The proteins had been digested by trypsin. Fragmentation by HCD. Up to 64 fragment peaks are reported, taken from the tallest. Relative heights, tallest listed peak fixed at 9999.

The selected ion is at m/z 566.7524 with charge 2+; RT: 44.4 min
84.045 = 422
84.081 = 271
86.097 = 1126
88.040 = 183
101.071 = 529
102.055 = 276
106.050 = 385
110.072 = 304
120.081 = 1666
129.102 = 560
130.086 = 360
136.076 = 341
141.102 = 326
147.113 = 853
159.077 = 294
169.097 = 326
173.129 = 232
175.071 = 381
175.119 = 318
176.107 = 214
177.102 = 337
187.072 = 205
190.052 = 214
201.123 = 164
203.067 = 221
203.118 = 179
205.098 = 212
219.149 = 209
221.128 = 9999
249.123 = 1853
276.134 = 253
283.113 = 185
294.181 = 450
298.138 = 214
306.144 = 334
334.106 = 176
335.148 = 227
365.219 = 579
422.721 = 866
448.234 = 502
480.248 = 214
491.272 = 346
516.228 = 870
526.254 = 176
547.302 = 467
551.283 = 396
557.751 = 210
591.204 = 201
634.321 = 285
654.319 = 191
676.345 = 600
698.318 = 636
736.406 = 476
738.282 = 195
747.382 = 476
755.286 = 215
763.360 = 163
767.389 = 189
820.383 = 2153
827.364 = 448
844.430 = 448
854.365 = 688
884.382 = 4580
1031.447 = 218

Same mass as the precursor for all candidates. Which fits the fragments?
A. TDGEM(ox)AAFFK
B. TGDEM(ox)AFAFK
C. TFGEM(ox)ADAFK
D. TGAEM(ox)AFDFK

The peptide is TFGEM(ox)ADAFK (C). Matched b and y ion counts: 4 for A, 6 for B, 12 for C and 5 for D.

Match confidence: 99%
Identified fragments: 84.045 [E-18 immonium]; 84.081 [K-17 immonium]; 88.040 [D immonium]; 102.055 [E immonium]; 120.081 [F immonium]; 129.102 [y1-18]; 130.086 [y1-17]; 147.113 [y1]; 159.077 [int(GE-28)]; 177.102 [int(FG-28)]; 187.072 [int(GE)]; 205.098 [int(FG)]; 221.128 [a2]; 249.123 [b2]; 294.181 [y2]; 306.144 [b3]; 334.106 [int(GEM(ox))]; 365.219 [y3]; 480.248 [y4]; 516.228 [y9(2+)]; 551.283 [y5]; 557.751 [precursor-18(2+)]; 634.321 [y6-64]; 698.318 [y6]; 763.360 [y7-64]; 820.383 [y8-64]; 827.364 [y7]; 884.382 [y8]; 1031.447 [y9]